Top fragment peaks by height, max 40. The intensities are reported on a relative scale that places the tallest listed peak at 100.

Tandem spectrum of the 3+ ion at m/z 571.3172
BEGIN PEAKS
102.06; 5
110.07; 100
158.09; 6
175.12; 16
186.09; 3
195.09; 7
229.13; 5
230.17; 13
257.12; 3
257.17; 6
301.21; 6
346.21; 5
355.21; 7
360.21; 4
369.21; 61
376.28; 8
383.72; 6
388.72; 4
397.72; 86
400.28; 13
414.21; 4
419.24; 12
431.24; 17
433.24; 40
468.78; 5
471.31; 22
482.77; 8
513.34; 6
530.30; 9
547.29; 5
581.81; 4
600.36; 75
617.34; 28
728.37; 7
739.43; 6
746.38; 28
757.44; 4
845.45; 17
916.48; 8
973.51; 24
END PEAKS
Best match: [TMT6plex]-LTQGQESPEHK[TMT6plex]
Posterior probability: 90%
Mods: a TMT 6/10/11-plex tag on the N-terminus and a TMT 6/10/11-plex tag on K11
Calculated monoisotopic mass: 1710.9306 Da
Share of listed intensity explained: 25%
Taxon: Gallus gallus
Observed mass: 1710.930 Da
Order not shown by the fragments: L1-Q5, E6-S7, P8-E9
Fragment matches: immonium E 102.06, immonium H 110.07, intact tag 230.17, y2(2+) 257.17, y1 376.28, y2 513.34, y4 739.43, b5 757.44, b7 973.51

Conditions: The sample was prepared from Gallus gallus. The sample: strain: specific-pathogen-free chicken; material: bursa of Fabricius; fraction: 5. The protease used was trypsin. Mass spectrometer: Q Exactive Plus. Fragmentation method: HCD.